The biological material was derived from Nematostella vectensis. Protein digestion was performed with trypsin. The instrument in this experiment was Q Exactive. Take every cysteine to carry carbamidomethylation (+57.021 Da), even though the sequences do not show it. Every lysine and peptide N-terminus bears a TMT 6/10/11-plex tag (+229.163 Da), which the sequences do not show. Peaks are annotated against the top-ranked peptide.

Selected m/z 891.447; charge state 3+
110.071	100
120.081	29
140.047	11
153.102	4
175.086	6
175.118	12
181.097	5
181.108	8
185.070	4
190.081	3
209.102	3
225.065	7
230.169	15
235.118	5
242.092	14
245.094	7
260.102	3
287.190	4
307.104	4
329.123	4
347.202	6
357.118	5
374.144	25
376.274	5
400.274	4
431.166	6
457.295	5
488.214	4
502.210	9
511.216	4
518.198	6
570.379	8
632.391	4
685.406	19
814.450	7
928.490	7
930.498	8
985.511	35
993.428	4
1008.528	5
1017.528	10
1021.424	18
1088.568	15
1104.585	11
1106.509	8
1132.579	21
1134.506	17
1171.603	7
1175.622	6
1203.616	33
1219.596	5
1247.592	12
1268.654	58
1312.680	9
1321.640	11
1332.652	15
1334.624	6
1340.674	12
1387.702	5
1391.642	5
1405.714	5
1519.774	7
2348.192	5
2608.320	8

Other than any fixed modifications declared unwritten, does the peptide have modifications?
Yes, oxidation on M13.

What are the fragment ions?
y1 175.118, y3 347.202, y9 930.498, y10 1017.528, y11 1088.568, y13 1332.652, b1 287.190, b2 400.274, b3 457.295, b4 570.379, b5 685.406, b6 814.450, b7 928.490, b8 985.511, b9 1132.579, b10 1203.616, b11 1340.674, y12-CH4SO 1171.603, y13-CH4SO 1268.654, y14-CH4SO 1405.714, a9 1104.585, a10 1175.622, a11 1312.680, internal AH-CO 181.108, internal AH 209.102, internal HP 235.118, internal PM[+15.9949] 245.094, imm. H 110.071, imm. F 120.081, cleaved tag 230.169

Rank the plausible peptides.
GLGLDENGFAHPM[+15.9949]ASGLVGQETAR 98%